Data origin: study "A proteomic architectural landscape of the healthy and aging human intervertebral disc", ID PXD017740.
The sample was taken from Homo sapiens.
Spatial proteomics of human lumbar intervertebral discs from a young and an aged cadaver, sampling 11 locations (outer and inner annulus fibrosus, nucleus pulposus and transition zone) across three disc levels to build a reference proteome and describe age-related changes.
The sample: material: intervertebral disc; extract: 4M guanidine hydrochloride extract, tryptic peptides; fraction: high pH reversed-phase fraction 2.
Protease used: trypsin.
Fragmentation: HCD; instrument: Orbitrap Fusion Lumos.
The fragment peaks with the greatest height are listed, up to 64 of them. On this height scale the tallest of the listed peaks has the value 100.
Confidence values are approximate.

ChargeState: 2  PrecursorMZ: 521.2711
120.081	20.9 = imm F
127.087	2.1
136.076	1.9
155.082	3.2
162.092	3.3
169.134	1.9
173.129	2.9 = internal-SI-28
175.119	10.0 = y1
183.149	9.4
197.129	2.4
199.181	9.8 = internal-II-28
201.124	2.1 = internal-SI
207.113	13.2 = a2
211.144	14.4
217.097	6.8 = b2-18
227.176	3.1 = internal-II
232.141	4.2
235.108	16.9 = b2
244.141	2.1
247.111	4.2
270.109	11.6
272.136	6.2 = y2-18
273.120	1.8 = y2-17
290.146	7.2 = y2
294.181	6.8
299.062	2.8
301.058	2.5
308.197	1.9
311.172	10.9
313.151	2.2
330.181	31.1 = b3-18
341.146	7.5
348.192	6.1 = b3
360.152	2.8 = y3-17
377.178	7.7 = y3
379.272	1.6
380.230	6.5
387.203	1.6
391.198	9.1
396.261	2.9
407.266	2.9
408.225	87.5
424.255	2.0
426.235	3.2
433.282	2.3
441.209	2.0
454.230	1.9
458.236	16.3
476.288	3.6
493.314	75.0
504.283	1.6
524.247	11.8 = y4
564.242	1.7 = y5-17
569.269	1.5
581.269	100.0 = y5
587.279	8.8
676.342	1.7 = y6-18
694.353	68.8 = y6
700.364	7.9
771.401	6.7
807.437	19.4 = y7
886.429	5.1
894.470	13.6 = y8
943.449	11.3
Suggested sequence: FSIIGFSN[Deamidated]R (confidence 0.99)
Modifications: deamidation on N8 | Molecular formula: C48H72N12O14 | Mass error: -1.4 ppm | Backbone bonds with an ion: 8 of 8 | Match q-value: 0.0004 | Taxon: Homo sapiens | Neutral mass: 1040.528 Da | Stretches of unproven order: none